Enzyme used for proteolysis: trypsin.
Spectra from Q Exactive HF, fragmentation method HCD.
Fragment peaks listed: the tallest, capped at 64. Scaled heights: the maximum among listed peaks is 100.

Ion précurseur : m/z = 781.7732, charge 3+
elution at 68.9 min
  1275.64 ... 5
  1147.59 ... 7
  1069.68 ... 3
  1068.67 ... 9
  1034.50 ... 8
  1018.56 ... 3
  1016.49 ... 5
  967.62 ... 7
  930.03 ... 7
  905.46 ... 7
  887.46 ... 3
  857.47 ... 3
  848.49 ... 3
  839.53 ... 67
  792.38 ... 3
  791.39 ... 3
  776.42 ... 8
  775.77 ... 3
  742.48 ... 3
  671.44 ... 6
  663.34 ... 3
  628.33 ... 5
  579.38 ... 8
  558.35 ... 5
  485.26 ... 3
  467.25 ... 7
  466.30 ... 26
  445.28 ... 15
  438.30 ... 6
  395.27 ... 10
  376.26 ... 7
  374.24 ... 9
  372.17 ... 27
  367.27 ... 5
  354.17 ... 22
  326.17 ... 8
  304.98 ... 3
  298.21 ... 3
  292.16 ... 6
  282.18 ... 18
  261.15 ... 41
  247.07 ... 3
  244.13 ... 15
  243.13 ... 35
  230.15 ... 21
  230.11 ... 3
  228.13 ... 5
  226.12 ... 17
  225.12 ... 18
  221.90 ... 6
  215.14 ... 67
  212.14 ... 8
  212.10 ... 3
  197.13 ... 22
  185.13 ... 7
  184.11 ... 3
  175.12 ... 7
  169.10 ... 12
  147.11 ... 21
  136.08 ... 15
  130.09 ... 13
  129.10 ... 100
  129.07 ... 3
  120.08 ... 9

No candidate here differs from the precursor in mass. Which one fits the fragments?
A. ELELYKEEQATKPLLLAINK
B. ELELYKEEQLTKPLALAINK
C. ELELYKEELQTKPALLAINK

Answer: C (ELELYKEELQTKPALLAINK). b and y ions that find a matching peak: 14 for A, 18 for B and 20 for C.

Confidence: confident
Peak assignments: 129.10 y1-18, 130.09 y1-17, 136.08 imm Y, 147.11 y1, 169.10 internal-PA, 185.13 internal-AL, 212.10 internal-QT-18, 212.14 internal-TK-18, 215.14 a2, 225.12 b2-18, 228.13 internal-IN, 230.11 internal-QT, 230.15 internal-TK, 243.13 b2, 244.13 y2-17, 261.15 y2, 282.18 internal-PAL, 292.16 internal-YK, 298.21 internal-ALL, 354.17 b3-18, 372.17 b3, 374.24 y3, 395.27 internal-PALL, 445.28 y4, 466.30 internal-PALLA, 467.25 b4-18, 485.26 b4, 558.35 y5, 579.38 internal-PALLAI, 671.44 y6, 742.48 y7, 775.77 p-18^3, 776.42 b6, 839.53 y8, 848.49 y15^2, 887.46 b7-18, 905.46 b7, 930.03 y16^2, 967.62 y9, 1016.49 b8-18, 1034.50 b8, 1068.67 y10, 1147.59 b9, 1275.64 b10